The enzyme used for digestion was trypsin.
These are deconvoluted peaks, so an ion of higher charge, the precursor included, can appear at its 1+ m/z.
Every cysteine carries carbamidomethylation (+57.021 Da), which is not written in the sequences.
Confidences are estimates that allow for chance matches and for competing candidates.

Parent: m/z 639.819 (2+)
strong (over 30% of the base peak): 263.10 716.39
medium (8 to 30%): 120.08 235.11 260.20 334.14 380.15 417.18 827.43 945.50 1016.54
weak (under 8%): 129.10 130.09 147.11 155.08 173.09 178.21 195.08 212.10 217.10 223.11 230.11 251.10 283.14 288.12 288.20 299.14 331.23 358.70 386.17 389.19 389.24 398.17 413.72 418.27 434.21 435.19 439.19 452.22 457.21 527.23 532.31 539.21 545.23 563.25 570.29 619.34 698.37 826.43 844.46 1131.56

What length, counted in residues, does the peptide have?
It has 12 residues.

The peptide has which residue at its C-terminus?
Lysine, K.

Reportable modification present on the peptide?
No, nothing to report.

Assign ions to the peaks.
147.11	y1 +K
260.20	y2 +L
331.23	y3 +A
418.27	y4 +S
532.31	y5 +N
619.34	y6 +S
716.39	y7 +P
358.70	y7++
844.46	y8 +Q
945.50	y9 +T
1016.54	y10 +A
1131.56	y11 +D
263.10	b2 +FD
334.14	b3 +A
435.19	b4 +T
563.25	b5 +Q
129.10	y1-H2O
130.09	y1-NH3
827.43	y8-NH3
413.72	y8-H2O++
417.18	b4-H2O
545.23	b5-H2O
235.11	a2
155.08	internal AT-H2O
173.09	internal AT
212.10	internal TQ-H2O
230.11	internal TQ
288.12	internal DAT
299.14	internal PSN
386.17	internal PSNS
457.21	internal PSNSA
570.29	internal PSNSAL
120.08	immonium F

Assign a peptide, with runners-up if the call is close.
FDATQPSNSALK
ID confidence: 99%